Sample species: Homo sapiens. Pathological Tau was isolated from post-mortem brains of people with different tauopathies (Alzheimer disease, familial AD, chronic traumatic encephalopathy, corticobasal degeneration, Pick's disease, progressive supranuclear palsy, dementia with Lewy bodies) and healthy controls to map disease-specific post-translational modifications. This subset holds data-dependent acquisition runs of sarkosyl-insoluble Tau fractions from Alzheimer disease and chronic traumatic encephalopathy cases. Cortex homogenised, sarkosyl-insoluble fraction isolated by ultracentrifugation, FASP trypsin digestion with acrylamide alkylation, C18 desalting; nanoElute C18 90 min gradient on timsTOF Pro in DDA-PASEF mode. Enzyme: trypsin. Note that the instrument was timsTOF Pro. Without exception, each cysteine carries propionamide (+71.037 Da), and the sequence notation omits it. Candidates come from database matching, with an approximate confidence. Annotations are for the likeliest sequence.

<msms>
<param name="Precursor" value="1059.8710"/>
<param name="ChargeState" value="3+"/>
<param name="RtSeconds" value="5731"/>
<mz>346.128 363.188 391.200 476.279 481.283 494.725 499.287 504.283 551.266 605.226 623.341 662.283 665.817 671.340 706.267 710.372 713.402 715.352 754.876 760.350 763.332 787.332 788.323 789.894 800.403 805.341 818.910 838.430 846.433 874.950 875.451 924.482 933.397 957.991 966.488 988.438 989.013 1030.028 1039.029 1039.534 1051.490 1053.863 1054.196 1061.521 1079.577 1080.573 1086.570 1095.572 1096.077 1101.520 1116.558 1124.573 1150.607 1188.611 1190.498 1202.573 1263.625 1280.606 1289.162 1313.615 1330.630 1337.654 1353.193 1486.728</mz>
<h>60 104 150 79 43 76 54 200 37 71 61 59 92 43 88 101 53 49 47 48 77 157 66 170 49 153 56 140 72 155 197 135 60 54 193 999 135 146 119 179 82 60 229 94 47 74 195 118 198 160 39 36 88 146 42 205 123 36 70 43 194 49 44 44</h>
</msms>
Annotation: [(662.28, "y5"), (763.33, "y6 +T"), (988.44, "y8 +PQ"), (494.73, "y8^2+"), (1101.52, "y9 +L"), (551.27, "y9^2+"), (1202.57, "y10 +T"), (1330.63, "y11 +Q"), (665.82, "y11^2+"), (715.35, "y12^2+ +V"), (1486.73, "y13 +G"), (800.40, "y14^2+ +L"), (957.99, "y17^2+ +PFA"), (1337.65, "y23^2+"), (391.20, "b3 +YNI"), (504.28, "b4 +L"), (1116.56, "b9"), (1263.63, "b10 +F"), (789.89, "b13^2+ +PFA"), (846.43, "b14^2+ +L"), (874.95, "b15^2+ +G"), (924.48, "b16^2+ +V"), (1039.03, "b18^2+ +QT"), (1095.57, "b19^2+ +L"), (1313.62, "y11-17"), (1280.61, "y22-17^2+"), (1030.03, "b18-18^2+"), (1086.57, "b19-18^2+"), (1053.86, "p-18^3+"), (1054.20, "p-17^3+"), (760.35, "int PEKEEF"), (875.45, "b15^2+ 13C"), (1039.53, "b18^2+ 13C"), (1096.08, "b19^2+ 13C")]
Best match: YNILPEKEEFPFALGVQTLPQTCDEPK - 99%
Modified residues: only the fixed ones
Monoisotopic mass: 3176.5740 Da
Error: +5.4 ppm
Bonds covered: 13 of 26
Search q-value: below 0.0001
Source protein: Alpha-2-macroglobulin (A2M, P01023)
Order taken from the database: Y1-I3, P5-E9, P11-A13, P20-Q21, C23-K27